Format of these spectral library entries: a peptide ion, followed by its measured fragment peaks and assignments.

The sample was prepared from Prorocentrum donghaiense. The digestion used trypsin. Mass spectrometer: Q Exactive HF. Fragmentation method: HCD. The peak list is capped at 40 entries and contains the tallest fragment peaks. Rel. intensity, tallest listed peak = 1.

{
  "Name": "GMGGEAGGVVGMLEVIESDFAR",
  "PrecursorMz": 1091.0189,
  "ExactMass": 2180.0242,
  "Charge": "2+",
  "mz_array": [120.081, 175.119, 244.092, 257.159, 258.110, 285.156, 315.130, 353.144, 356.155, 372.149, 393.224, 410.166, 414.144, 427.192, 467.186, 485.176, 486.199, 503.188, 542.200, 566.258, 595.283, 599.222, 617.231, 688.307, 698.291, 716.300, 724.323, 797.359, 815.372, 837.408, 936.476, 1065.519, 1178.603, 1309.643, 1366.665, 1465.733, 1564.797, 1621.823, 1678.843, 1749.876],
  "intensity_array": [0.07, 0.15, 0.14, 0.07, 0.06, 0.08, 0.12, 0.09, 0.10, 0.09, 0.33, 0.07, 0.08, 0.11, 0.08, 0.08, 0.08, 0.07, 0.07, 0.09, 0.26, 0.11, 0.07, 0.11, 0.27, 0.13, 0.27, 0.09, 0.08, 0.31, 0.24, 0.29, 0.31, 0.16, 1.00, 0.74, 0.11, 0.14, 0.30, 0.12],
  "assignment": ["imm. F", "y1", "internal GGE", "", "internal GEA", "internal AGGV", "internal GGEA", "", "", "", "y3", "", "b5-18", "", "", "b6-18", "", "b6", "b7-18", "", "y5", "b8-18", "b8", "a9", "b9-18", "b9", "y6", "b10-18", "b10", "y7", "y8", "y9", "y10", "y11", "y12", "y13", "y14", "y15", "y16", "y17"]
}
ID confidence: secure

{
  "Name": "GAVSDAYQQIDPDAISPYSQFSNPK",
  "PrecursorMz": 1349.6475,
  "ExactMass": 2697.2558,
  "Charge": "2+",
  "mz_array": [129.102, 136.075, 147.113, 211.143, 228.133, 232.140, 244.165, 257.124, 282.179, 292.128, 353.221, 358.210, 420.186, 445.240, 483.218, 501.228, 534.292, 565.222, 592.309, 646.281, 664.292, 693.280, 780.354, 781.343, 792.353, 797.372, 798.369, 807.396, 815.389, 816.389, 920.411, 1067.515, 1154.546, 1244.710, 1267.626, 1338.661, 1453.648, 1550.749, 1665.772, 1778.868],
  "intensity_array": [0.18, 0.20, 0.17, 0.16, 0.16, 0.17, 0.55, 0.19, 0.25, 0.25, 0.21, 0.20, 0.20, 0.26, 0.20, 0.33, 0.60, 0.20, 0.35, 0.23, 0.28, 0.20, 0.20, 0.20, 0.21, 0.16, 0.34, 0.22, 0.33, 0.39, 0.23, 0.81, 1.00, 0.19, 0.20, 0.24, 0.26, 0.91, 0.40, 0.16],
  "assignment": ["y1-18", "imm. Y", "y1", "", "b3", "", "y2", "internal QQ", "", "internal YQ", "", "y3", "internal YQQ", "y4", "b6-18", "b6", "", "", "y5", "b7-18", "b7", "", "", "", "b8", "", "", "y7", "", "", "b9", "y9", "y10", "", "y11", "y12", "", "y14", "y15", "y16"]
}
ID confidence: probable